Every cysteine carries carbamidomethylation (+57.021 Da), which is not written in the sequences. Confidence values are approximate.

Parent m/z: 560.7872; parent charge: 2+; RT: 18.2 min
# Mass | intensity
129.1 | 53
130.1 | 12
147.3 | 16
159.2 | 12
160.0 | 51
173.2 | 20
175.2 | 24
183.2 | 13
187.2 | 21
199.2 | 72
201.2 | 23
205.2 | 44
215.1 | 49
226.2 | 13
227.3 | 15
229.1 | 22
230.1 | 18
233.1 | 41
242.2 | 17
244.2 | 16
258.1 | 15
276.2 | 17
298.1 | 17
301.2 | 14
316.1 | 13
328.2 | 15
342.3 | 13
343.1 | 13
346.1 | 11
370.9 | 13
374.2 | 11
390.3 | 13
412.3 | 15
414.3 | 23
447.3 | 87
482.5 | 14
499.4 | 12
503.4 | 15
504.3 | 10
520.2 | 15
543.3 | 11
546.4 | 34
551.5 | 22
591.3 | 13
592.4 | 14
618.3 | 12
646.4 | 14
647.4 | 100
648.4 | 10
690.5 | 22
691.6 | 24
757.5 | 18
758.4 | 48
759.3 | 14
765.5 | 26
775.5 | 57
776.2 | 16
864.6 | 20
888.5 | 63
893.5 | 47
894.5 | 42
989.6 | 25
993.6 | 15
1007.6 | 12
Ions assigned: {"y1-H2O": 129.1, "y1": 147.3, "a2": 205.2, "b2-H2O": 215.1, "b2": 233.1, "y2": 276.2, "b3-H2O": 328.2, "b3": 346.1, "y3": 390.3, "y4": 447.3, "y5": 546.4, "a6": 646.4, "y6": 647.4, "y6 iso1": 648.4, "y7-H2O": 757.5, "y7-NH3": 758.4, "y7-NH3 iso1": 759.3, "y7": 775.5, "y8": 888.5, "y9": 989.6}
Rank 1: MTIQTVGNEK
Estimated confidence: confident
Modified residues: none
Theoretical neutral mass: 1119.5594 Da
Intensity explained: 46%
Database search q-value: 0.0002
Protein match: Acetolactate synthase small subunit (ilvH, P57320)
Residues whose order the peaks leave open: none

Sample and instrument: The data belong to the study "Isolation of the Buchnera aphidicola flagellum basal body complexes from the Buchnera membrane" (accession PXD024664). Sample source (organism): Buchnera aphidicola str. APS (Acyrthosiphon pisum). Conditions of this sample: strain: APS (symbiont of Acyrthosiphon pisum); material: Buchnera cells isolated from pea aphids; host: Acyrthosiphon pisum line LSR1, 4th instar. Cleavage enzyme: trypsin. The instrument was Orbitrap Fusion. Low-resolution MS/MS; allow 0.5 m/z on fragment masses.